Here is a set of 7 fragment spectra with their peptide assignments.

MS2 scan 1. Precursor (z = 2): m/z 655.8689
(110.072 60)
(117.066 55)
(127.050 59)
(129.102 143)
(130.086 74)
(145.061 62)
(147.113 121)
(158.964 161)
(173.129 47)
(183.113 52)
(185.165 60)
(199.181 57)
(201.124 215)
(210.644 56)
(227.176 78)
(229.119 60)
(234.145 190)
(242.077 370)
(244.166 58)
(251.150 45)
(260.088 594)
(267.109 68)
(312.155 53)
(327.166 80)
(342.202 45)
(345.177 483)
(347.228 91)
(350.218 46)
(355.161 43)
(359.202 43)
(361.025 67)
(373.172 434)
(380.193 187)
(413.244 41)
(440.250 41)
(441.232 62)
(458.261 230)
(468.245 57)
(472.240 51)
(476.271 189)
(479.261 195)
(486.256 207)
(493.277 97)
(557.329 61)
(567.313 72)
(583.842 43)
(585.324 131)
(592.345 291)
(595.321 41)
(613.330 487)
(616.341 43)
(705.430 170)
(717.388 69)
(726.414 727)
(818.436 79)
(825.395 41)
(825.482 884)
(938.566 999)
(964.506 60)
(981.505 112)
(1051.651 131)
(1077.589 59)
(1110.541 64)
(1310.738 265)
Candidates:
1. GSDILVIHEISK - 99%
Monoisotopic mass: 1309.7242 Da | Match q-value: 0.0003 | Measured neutral mass: 1309.723 Da
Labelled peaks:
(110.072 60) (immonium H)
(117.066 55) (a_2)
(127.050 59) (b_2-H2O)
(129.102 143) (y_1-H2O)
(130.086 74) (y_1-NH3)
(145.061 62) (b_2)
(147.113 121) (y_1)
(158.964 161) (?)
(173.129 47) (int(IS-CO))
(183.113 52) (int(IS-H2O))
(185.165 60) (?)
(199.181 57) (int(IL-CO))
(201.124 215) (int(IS))
(210.644 56) (?)
(227.176 78) (int(IL))
(229.119 60) (int(DI))
(234.145 190) (y_2)
(242.077 370) (b_3-H2O)
(244.166 58) (?)
(251.150 45) (int(IH))
(260.088 594) (b_3)
(267.109 68) (int(HE))
(312.155 53) (?)
(327.166 80) (?)
(342.202 45) (int(DIL))
(345.177 483) (a_4)
(347.228 91) (y_3)
(350.218 46) (int(VIH))
(355.161 43) (b_4-H2O)
(359.202 43) (?)
(361.025 67) (?)
(373.172 434) (b_4)
(380.193 187) (int(IHE))
(413.244 41) (y_7++)
(440.250 41) (?)
(441.232 62) (?)
(458.261 230) (y_4-H2O)
(468.245 57) (b_5-H2O)
(472.240 51) (?)
(476.271 189) (y_4)
(479.261 195) (int(VIHE))
(486.256 207) (b_5)
(493.277 97) (int(IHEI))
(557.329 61) (a_6)
(567.313 72) (b_6-H2O)
(583.842 43) (y_10++)
(585.324 131) (b_6)
(592.345 291) (?)
(595.321 41) (y_5-H2O)
(613.330 487) (y_5)
(616.341 43) (?)
(705.430 170) (?)
(717.388 69) (?)
(726.414 727) (y_6)
(818.436 79) (?)
(825.395 41) (?)
(825.482 884) (y_7)
(938.566 999) (y_8)
(964.506 60) (b_9)
(981.505 112) (?)
(1051.651 131) (y_9)
(1077.589 59) (b_10)
(1110.541 64) (?)
(1310.738 265) (parent)

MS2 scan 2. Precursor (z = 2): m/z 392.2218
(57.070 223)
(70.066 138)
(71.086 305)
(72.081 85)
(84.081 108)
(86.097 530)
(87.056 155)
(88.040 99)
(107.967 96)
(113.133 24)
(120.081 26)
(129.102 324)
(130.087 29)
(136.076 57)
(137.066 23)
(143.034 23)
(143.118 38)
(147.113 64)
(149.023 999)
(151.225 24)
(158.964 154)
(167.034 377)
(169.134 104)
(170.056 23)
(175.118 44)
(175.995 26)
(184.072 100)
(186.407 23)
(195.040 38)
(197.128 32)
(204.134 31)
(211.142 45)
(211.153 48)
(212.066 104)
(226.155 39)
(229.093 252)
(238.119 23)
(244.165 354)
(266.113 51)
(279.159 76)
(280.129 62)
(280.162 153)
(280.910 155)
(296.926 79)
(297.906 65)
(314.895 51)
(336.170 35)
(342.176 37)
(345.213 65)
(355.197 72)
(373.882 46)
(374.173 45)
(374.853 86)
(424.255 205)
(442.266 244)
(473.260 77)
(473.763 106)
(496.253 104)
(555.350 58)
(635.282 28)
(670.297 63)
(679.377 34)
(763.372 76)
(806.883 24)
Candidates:
1. NNIPTPK - 99%
Monoisotopic mass: 782.4287 Da | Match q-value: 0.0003 | Measured neutral mass: 782.429 Da
Labelled peaks:
(57.070 223) (?)
(70.066 138) (immonium P)
(71.086 305) (?)
(72.081 85) (?)
(84.081 108) (immonium K-NH3)
(86.097 530) (immonium L/I)
(87.056 155) (a_1)
(88.040 99) (?)
(107.967 96) (?)
(113.133 24) (?)
(120.081 26) (?)
(129.102 324) (y_1-H2O)
(130.087 29) (y_1-NH3)
(136.076 57) (?)
(137.066 23) (?)
(143.034 23) (?)
(143.118 38) (?)
(147.113 64) (y_1)
(149.023 999) (?)
(151.225 24) (?)
(158.964 154) (?)
(167.034 377) (?)
(169.134 104) (?)
(170.056 23) (?)
(175.118 44) (?)
(175.995 26) (?)
(184.072 100) (?)
(186.407 23) (?)
(195.040 38) (?)
(197.128 32) (?)
(204.134 31) (?)
(211.142 45) (?)
(211.153 48) (?)
(212.066 104) (b_2-NH3)
(226.155 39) (y_2-H2O)
(229.093 252) (b_2)
(238.119 23) (?)
(244.165 354) (y_2)
(266.113 51) (?)
(279.159 76) (?)
(280.129 62) (?)
(280.162 153) (?)
(280.910 155) (?)
(296.926 79) (?)
(297.906 65) (?)
(314.895 51) (?)
(336.170 35) (?)
(342.176 37) (b_3)
(345.213 65) (y_3)
(355.197 72) (?)
(373.882 46) (?)
(374.173 45) (?)
(374.853 86) (?)
(424.255 205) (y_4-H2O)
(442.266 244) (y_4)
(473.260 77) (?)
(473.763 106) (?)
(496.253 104) (?)
(555.350 58) (y_5)
(635.282 28) (?)
(670.297 63) (?)
(679.377 34) (?)
(763.372 76) (?)
(806.883 24) (?)

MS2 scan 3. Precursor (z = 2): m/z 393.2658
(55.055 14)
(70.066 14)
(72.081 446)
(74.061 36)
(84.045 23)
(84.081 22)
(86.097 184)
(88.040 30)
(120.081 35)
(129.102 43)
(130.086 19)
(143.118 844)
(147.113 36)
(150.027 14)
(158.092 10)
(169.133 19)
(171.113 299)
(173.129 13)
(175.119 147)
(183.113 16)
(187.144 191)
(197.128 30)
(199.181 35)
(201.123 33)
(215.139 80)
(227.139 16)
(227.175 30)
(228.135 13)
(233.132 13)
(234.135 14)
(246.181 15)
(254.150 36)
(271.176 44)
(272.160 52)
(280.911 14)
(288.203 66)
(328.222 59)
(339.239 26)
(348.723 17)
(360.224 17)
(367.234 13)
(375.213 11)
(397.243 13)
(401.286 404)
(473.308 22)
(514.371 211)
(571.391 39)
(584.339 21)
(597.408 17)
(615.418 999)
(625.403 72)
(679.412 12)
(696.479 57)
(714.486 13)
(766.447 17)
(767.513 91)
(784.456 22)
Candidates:
1. AVTILIR - 99%
Monoisotopic mass: 784.5171 Da | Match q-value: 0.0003 | Measured neutral mass: 784.517 Da
Labelled peaks:
(55.055 14) (?)
(70.066 14) (?)
(72.081 446) (immonium V)
(74.061 36) (immonium T)
(84.045 23) (?)
(84.081 22) (?)
(86.097 184) (immonium L/I)
(88.040 30) (?)
(120.081 35) (?)
(129.102 43) (?)
(130.086 19) (?)
(143.118 844) (a_2)
(147.113 36) (?)
(150.027 14) (?)
(158.092 10) (y_1-NH3)
(169.133 19) (?)
(171.113 299) (b_2)
(173.129 13) (int(VT-CO))
(175.119 147) (y_1)
(183.113 16) (int(VT-H2O))
(187.144 191) (int(TI-CO))
(197.128 30) (int(TI-H2O))
(199.181 35) (int(IL-CO))
(201.123 33) (int(VT))
(215.139 80) (int(TI))
(227.139 16) (?)
(227.175 30) (int(IL))
(228.135 13) (?)
(233.132 13) (?)
(234.135 14) (?)
(246.181 15) (?)
(254.150 36) (b_3-H2O)
(271.176 44) (y_2-NH3)
(272.160 52) (b_3)
(280.911 14) (?)
(288.203 66) (y_2)
(328.222 59) (int(TIL))
(339.239 26) (?)
(348.723 17) (?)
(360.224 17) (?)
(367.234 13) (b_4-H2O)
(375.213 11) (?)
(397.243 13) (?)
(401.286 404) (y_3)
(473.308 22) (?)
(514.371 211) (y_4)
(571.391 39) (?)
(584.339 21) (?)
(597.408 17) (y_5-H2O)
(615.418 999) (y_5)
(625.403 72) (?)
(679.412 12) (?)
(696.479 57) (y_6-H2O)
(714.486 13) (y_6)
(766.447 17) (?)
(767.513 91) (?)
(784.456 22) (?)

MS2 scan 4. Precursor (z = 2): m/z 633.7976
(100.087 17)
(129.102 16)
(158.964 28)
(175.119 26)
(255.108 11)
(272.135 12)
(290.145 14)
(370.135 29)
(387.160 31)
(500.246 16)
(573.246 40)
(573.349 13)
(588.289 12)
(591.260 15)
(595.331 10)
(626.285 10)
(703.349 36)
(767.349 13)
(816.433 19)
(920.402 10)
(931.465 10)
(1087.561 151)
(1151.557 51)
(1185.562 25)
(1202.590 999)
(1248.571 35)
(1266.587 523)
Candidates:
1. DRDLPFGSGM[+15.9949]R - 90%
Monoisotopic mass: 1265.5823 Da | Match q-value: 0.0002 | Measured neutral mass: 1265.581 Da
Labelled peaks:
(100.087 17) (?)
(129.102 16) (?)
(158.964 28) (?)
(175.119 26) (y_1)
(255.108 11) (b_2-NH3)
(272.135 12) (b_2)
(290.145 14) (b_5-H2O++)
(370.135 29) (b_3-NH3)
(387.160 31) (b_3)
(500.246 16) (b_4)
(573.246 40) (?)
(573.349 13) (?)
(588.289 12) (?)
(591.260 15) (?)
(595.331 10) (?)
(626.285 10) (?)
(703.349 36) (y_7-CH4SO)
(767.349 13) (y_7)
(816.433 19) (y_8-CH4SO)
(920.402 10) (?)
(931.465 10) (y_9-CH4SO)
(1087.561 151) (y_10-CH4SO)
(1151.557 51) (y_10)
(1185.562 25) (?)
(1202.590 999) (?)
(1248.571 35) (?)
(1266.587 523) (parent)

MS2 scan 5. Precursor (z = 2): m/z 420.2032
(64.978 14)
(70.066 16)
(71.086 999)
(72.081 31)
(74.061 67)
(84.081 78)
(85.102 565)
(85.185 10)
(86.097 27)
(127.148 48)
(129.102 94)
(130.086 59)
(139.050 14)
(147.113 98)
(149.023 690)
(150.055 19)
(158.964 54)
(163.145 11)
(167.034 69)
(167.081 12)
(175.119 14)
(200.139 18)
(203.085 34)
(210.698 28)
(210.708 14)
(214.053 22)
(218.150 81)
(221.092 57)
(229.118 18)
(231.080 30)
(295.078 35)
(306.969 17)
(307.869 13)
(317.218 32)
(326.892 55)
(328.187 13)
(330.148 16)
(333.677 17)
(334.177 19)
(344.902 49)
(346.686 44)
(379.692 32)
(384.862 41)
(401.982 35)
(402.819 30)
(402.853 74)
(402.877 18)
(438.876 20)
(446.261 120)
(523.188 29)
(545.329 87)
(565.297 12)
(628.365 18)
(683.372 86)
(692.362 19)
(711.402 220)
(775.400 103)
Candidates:
1. M[+15.9949]M[+15.9949]VEVAK - 90%
Monoisotopic mass: 838.3929 Da | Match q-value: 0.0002 | Measured neutral mass: 838.392 Da
Labelled peaks:
(64.978 14) (?)
(70.066 16) (?)
(71.086 999) (?)
(72.081 31) (immonium V)
(74.061 67) (?)
(84.081 78) (immonium K-NH3)
(85.102 565) (?)
(85.185 10) (?)
(86.097 27) (?)
(127.148 48) (?)
(129.102 94) (y_1-H2O)
(130.086 59) (y_1-NH3)
(139.050 14) (?)
(147.113 98) (y_1)
(149.023 690) (?)
(150.055 19) (?)
(158.964 54) (?)
(163.145 11) (?)
(167.034 69) (?)
(167.081 12) (?)
(175.119 14) (?)
(200.139 18) (y_2-H2O)
(203.085 34) (?)
(210.698 28) (?)
(210.708 14) (?)
(214.053 22) (?)
(218.150 81) (y_2)
(221.092 57) (?)
(229.118 18) (?)
(231.080 30) (b_2-CH4SO)
(295.078 35) (b_2)
(306.969 17) (?)
(307.869 13) (?)
(317.218 32) (y_3)
(326.892 55) (?)
(328.187 13) (?)
(330.148 16) (b_3-CH4SO)
(333.677 17) (?)
(334.177 19) (?)
(344.902 49) (?)
(346.686 44) (y_6++)
(379.692 32) (?)
(384.862 41) (?)
(401.982 35) (?)
(402.819 30) (?)
(402.853 74) (?)
(402.877 18) (?)
(438.876 20) (?)
(446.261 120) (y_4)
(523.188 29) (b_4)
(545.329 87) (y_5)
(565.297 12) (?)
(628.365 18) (y_6-CH4SO)
(683.372 86) (?)
(692.362 19) (y_6)
(711.402 220) (?)
(775.400 103) (?)

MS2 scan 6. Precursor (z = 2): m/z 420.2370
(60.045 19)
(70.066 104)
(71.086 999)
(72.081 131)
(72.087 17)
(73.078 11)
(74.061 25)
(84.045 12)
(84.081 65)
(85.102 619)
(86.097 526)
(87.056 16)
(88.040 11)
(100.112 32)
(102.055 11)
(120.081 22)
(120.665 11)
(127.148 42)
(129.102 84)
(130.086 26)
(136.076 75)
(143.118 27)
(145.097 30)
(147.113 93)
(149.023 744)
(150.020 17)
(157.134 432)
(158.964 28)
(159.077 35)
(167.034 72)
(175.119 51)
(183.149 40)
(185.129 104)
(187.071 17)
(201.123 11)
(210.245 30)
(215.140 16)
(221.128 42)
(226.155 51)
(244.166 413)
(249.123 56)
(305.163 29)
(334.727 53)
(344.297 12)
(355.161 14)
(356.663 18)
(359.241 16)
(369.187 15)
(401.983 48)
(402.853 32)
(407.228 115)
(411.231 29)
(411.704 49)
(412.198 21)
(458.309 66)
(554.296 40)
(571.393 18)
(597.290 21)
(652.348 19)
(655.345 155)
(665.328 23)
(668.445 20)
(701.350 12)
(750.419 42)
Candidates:
1. ALTFYPK - 99%
Monoisotopic mass: 838.4589 Da | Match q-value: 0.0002 | Measured neutral mass: 838.459 Da
Labelled peaks:
(60.045 19) (?)
(70.066 104) (immonium P)
(71.086 999) (?)
(72.081 131) (?)
(72.087 17) (?)
(73.078 11) (?)
(74.061 25) (immonium T)
(84.045 12) (?)
(84.081 65) (immonium K-NH3)
(85.102 619) (?)
(86.097 526) (immonium L/I)
(87.056 16) (?)
(88.040 11) (?)
(100.112 32) (?)
(102.055 11) (?)
(120.081 22) (immonium F)
(120.665 11) (?)
(127.148 42) (?)
(129.102 84) (y_1-H2O)
(130.086 26) (y_1-NH3)
(136.076 75) (immonium Y)
(143.118 27) (?)
(145.097 30) (?)
(147.113 93) (y_1)
(149.023 744) (?)
(150.020 17) (?)
(157.134 432) (a_2)
(158.964 28) (?)
(159.077 35) (?)
(167.034 72) (?)
(175.119 51) (?)
(183.149 40) (?)
(185.129 104) (b_2)
(187.071 17) (?)
(201.123 11) (?)
(210.245 30) (?)
(215.140 16) (?)
(221.128 42) (?)
(226.155 51) (y_2-H2O)
(244.166 413) (y_2)
(249.123 56) (?)
(305.163 29) (?)
(334.727 53) (?)
(344.297 12) (?)
(355.161 14) (?)
(356.663 18) (?)
(359.241 16) (?)
(369.187 15) (?)
(401.983 48) (?)
(402.853 32) (?)
(407.228 115) (y_3)
(411.231 29) (parent-H2O++)
(411.704 49) (?)
(412.198 21) (?)
(458.309 66) (?)
(554.296 40) (y_4)
(571.393 18) (?)
(597.290 21) (?)
(652.348 19) (?)
(655.345 155) (y_5)
(665.328 23) (?)
(668.445 20) (?)
(701.350 12) (?)
(750.419 42) (y_6-H2O)

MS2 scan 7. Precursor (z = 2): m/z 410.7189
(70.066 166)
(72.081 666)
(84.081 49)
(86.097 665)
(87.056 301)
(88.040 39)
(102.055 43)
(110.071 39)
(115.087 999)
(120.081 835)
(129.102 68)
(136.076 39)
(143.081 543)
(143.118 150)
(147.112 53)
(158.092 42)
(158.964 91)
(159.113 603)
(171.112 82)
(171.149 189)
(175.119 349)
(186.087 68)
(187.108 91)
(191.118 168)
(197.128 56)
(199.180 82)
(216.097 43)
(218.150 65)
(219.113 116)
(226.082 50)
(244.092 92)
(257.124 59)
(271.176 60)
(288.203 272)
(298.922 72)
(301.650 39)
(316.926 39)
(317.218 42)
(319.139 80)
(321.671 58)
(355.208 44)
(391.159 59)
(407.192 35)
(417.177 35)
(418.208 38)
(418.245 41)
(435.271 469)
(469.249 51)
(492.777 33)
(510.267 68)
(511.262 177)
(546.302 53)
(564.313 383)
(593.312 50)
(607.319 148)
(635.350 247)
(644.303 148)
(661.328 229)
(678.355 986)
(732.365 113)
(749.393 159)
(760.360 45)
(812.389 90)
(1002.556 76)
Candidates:
1. AANEFLR - 99%
Monoisotopic mass: 819.4239 Da | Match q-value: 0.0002 | Measured neutral mass: 819.423 Da
Labelled peaks:
(70.066 166) (?)
(72.081 666) (?)
(84.081 49) (?)
(86.097 665) (immonium L/I)
(87.056 301) (immonium N)
(88.040 39) (?)
(102.055 43) (immonium E)
(110.071 39) (?)
(115.087 999) (a_2)
(120.081 835) (immonium F)
(129.102 68) (?)
(136.076 39) (?)
(143.081 543) (b_2)
(143.118 150) (?)
(147.112 53) (?)
(158.092 42) (y_1-NH3)
(158.964 91) (?)
(159.113 603) (?)
(171.112 82) (?)
(171.149 189) (?)
(175.119 349) (y_1)
(186.087 68) (int(AN))
(187.108 91) (?)
(191.118 168) (?)
(197.128 56) (?)
(199.180 82) (?)
(216.097 43) (int(NE-CO))
(218.150 65) (?)
(219.113 116) (?)
(226.082 50) (int(NE-H2O))
(244.092 92) (int(NE))
(257.124 59) (b_3)
(271.176 60) (y_2-NH3)
(288.203 272) (y_2)
(298.922 72) (?)
(301.650 39) (?)
(316.926 39) (?)
(317.218 42) (?)
(319.139 80) (?)
(321.671 58) (?)
(355.208 44) (?)
(391.159 59) (int(NEF))
(407.192 35) (?)
(417.177 35) (?)
(418.208 38) (?)
(418.245 41) (y_3-NH3)
(435.271 469) (y_3)
(469.249 51) (?)
(492.777 33) (?)
(510.267 68) (?)
(511.262 177) (?)
(546.302 53) (y_4-H2O)
(564.313 383) (y_4)
(593.312 50) (?)
(607.319 148) (?)
(635.350 247) (?)
(644.303 148) (?)
(661.328 229) (y_5-NH3)
(678.355 986) (y_5)
(732.365 113) (y_6-NH3)
(749.393 159) (y_6)
(760.360 45) (?)
(812.389 90) (?)
(1002.556 76) (?)

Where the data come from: Sample source (organism): Nitrososphaera viennensis EN76. Digestion enzyme: trypsin. The experiment used Q Exactive HF as its mass spectrometer. Fragment m/z values are singly charged equivalents where a charge could be assigned, and as recorded otherwise.